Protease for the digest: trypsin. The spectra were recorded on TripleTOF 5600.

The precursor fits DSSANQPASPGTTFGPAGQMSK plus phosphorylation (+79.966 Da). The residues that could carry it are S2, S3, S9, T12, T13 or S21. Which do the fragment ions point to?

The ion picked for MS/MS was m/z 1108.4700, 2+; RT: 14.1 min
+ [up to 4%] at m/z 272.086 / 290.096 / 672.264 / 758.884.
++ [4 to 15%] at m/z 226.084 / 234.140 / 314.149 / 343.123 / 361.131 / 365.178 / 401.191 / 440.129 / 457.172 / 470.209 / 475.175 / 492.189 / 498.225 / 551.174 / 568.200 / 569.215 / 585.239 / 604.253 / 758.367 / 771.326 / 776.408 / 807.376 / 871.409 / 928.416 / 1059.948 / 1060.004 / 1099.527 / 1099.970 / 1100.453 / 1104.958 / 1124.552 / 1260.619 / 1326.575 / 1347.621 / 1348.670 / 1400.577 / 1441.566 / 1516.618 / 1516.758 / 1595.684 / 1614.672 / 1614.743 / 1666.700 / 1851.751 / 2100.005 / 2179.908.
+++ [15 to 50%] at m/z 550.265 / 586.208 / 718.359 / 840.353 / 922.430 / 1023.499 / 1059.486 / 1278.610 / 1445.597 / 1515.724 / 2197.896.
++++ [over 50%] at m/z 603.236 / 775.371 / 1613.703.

Putting the modification on S9 matches y11 at 1124.552 and y13 at 1278.610; putting it on T12 does not. ion(s): y10 at 1023.499, y11 at 1124.552 and y13 at 1278.610 | fits: S9 | does not fit: T13. Compatible with b6 at 603.236, y14 at 1445.597 and y16 at 1613.703: S9. Not compatible: S3. The modification is assigned to S9: DSSANQPAS[Phospho]PGTTFGPAGQMSK.

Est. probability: 0.99
Labelled peaks: 272.086 -> b3-18; 290.096 -> b3; 343.123 -> b4-18; 361.131 -> b4; 457.172 -> b5-18; 475.175 -> b5; 550.265 -> y5; 586.208 -> b6-17; 603.236 -> b6; 718.359 -> y7; 758.367 -> y16-98^2; 771.326 -> b8; 775.371 -> y8; 840.353 -> b9-98; 922.430 -> y9; 928.416 -> y18^2; 1023.499 -> y10; 1059.486 -> parent-98^2; 1099.970 -> parent-17^2; 1124.552 -> y11; 1260.619 -> y13-18; 1278.610 -> y13; 1347.621 -> y14-98; 1441.566 -> b14; 1445.597 -> y14; 1515.724 -> y16-98; 1595.684 -> y16-18; 1613.703 -> y16; 1666.700 -> b17; 1851.751 -> b19